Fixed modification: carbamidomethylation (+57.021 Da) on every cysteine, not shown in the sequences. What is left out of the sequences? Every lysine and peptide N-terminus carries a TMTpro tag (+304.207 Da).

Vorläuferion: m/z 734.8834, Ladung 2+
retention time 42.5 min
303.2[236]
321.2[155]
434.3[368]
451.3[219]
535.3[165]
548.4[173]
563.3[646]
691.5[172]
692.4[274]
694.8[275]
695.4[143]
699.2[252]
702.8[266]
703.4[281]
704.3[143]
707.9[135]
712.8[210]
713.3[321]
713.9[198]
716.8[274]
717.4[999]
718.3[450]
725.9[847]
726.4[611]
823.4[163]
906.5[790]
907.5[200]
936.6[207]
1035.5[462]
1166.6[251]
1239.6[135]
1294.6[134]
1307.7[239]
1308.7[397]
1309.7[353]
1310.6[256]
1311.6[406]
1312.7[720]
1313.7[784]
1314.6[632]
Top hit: EEPYLTEAGR (prob. 99%)
PTMs: only the fixed ones; Formula: C58[13C]7H102N14[15N]2O22; Monoisotopic mass: 1467.7530 Da; Cleavages seen: 6 of 9; Protein match: Gamma-tubulin complex component 6 (TUBGCP6, Q96RT7); Location: 308-317; Residues the ladder does not order: P3-Y4, T6-E7, A8-G9
Peak annotations: 303.2 y3 +AGR; 906.5 y8; 1035.5 y9 +E; 434.3 b1 +E; 563.3 b2 +E; 823.4 b4 +PY; 936.6 b5 +L; 1166.6 b7 +TE; 1294.6 b9 +AG; 535.3 a2; 725.9 p-H2O 2+; 907.5 y8 isotope

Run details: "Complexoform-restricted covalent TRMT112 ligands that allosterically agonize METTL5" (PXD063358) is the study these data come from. The sample is from Homo sapiens. Sample conditions: strain: Ramos; material: cells; extract: streptavidin enrichment of probe-labelled proteins (protein-directed ABPP); method: TMT multiplex, MS3, Orbitrap; multiplexed conditions: DMSO or competitors FWG-1A, FWG-1B, FWG-2A, FWG-2B (50 µM, 3 h) followed by alkyne probes FWG-3A, FWG-3B, FWG-4A, FWG-4B (10 µM, 1 h); fraction: 03. The proteins were cleaved with trypsin. The fragments were produced by CID. Fragment masses are of low resolution, good to about 0.5 m/z.